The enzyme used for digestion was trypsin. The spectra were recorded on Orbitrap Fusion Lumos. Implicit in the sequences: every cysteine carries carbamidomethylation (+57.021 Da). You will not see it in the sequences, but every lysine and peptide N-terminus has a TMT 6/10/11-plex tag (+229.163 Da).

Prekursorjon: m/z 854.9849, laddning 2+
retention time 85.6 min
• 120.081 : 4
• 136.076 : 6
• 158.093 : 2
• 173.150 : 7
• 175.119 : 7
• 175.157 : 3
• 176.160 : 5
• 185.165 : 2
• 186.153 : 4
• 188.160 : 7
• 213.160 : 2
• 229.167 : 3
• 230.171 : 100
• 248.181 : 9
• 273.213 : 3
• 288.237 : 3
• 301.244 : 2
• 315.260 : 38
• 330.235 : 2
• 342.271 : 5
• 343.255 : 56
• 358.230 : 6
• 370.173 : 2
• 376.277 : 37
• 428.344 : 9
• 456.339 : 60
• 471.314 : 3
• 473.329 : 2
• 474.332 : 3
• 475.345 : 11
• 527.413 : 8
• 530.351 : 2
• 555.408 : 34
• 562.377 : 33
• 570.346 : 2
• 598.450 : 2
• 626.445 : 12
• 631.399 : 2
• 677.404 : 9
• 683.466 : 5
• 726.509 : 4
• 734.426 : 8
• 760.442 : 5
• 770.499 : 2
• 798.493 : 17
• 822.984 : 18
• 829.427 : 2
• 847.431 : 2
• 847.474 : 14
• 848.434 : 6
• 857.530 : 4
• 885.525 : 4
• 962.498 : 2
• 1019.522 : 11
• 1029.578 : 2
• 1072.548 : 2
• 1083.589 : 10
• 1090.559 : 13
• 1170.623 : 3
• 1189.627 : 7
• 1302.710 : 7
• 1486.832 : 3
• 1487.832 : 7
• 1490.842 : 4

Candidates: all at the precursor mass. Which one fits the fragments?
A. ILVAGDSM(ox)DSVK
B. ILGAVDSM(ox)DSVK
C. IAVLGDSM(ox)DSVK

A
The b and y ions that match come to 11 for A, 9 for B and 9 for C.

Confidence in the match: very high
Ions assigned:
- 185.165: int(LV-CO)
- 213.160: int(LV)
- 230.171: intact tag
- 315.260: a1+
- 343.255: b1+
- 376.277: y1+
- 428.344: a2+
- 456.339: b2+
- 475.345: y2+
- 527.413: a3+
- 555.408: b3+
- 562.377: y3+
- 598.450: a4+
- 626.445: b4+
- 677.404: y4+
- 683.466: b5+
- 760.442: y5-CH4SO+
- 770.499: a6+
- 798.493: b6+
- 822.984: parent-CH4SO++
- 847.474: y6-CH4SO+
- 857.530: a7+
- 885.525: b7+
- 962.498: y7-CH4SO+
- 1019.522: y8-CH4SO+
- 1083.589: b9-CH4SO+
- 1090.559: y9-CH4SO+
- 1170.623: b10-CH4SO+
- 1189.627: y10-CH4SO+
- 1302.710: y11-CH4SO+